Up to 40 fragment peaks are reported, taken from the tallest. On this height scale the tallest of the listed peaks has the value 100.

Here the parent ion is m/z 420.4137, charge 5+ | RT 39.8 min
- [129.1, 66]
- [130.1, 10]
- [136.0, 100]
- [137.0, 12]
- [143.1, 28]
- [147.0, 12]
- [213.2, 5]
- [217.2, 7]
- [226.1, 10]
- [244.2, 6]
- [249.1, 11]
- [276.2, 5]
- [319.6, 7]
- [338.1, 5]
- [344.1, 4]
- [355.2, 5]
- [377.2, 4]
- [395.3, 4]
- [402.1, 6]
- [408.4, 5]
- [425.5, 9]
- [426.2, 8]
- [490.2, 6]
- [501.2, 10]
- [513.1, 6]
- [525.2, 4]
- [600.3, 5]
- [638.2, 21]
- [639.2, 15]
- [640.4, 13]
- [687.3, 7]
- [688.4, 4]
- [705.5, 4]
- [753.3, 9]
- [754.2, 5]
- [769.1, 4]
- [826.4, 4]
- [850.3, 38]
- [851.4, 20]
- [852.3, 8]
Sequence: YLGLDKEGPFKPDHYRY (prob. 99%)
Mods: none; Precursor mass error: +0.1 ppm; Intensity explained: 49%; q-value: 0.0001; Order taken from the database: Y1-L4, K6-K11, R16-Y17
Fragment assignments:
- [129.1, 66] [?]
- [130.1, 10] [?]
- [136.0, 100] [Y immonium]
- [137.0, 12] [?]
- [143.1, 28] [?]
- [147.0, 12] [?]
- [213.2, 5] [?]
- [217.2, 7] [?]
- [226.1, 10] [?]
- [244.2, 6] [?]
- [249.1, 11] [a2]
- [276.2, 5] [?]
- [319.6, 7] [y4^2]
- [338.1, 5] [y2]
- [344.1, 4] [?]
- [355.2, 5] [?]
- [377.2, 4] [y5^2]
- [395.3, 4] [?]
- [402.1, 6] [?]
- [408.4, 5] [?]
- [425.5, 9] [y6^2]
- [426.2, 8] [?]
- [490.2, 6] [?]
- [501.2, 10] [y3]
- [513.1, 6] [?]
- [525.2, 4] [?]
- [600.3, 5] [?]
- [638.2, 21] [y4]
- [639.2, 15] [?]
- [640.4, 13] [?]
- [687.3, 7] [?]
- [688.4, 4] [?]
- [705.5, 4] [?]
- [753.3, 9] [y5]
- [754.2, 5] [y5 isotope]
- [769.1, 4] [y12^2]
- [826.4, 4] [y13^2]
- [850.3, 38] [y6]
- [851.4, 20] [y6 isotope]
- [852.3, 8] [?]

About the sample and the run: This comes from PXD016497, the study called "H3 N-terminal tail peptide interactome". This one is from Xenopus laevis. The sample: material: egg extract; extract: biotinylated H3.3 N-terminal tail peptide pull-down, streptavidin beads. Proteolysis: trypsin. Instrument: Orbitrap Fusion; fragmentation: HCD. Fragment tolerance: 0.5 m/z.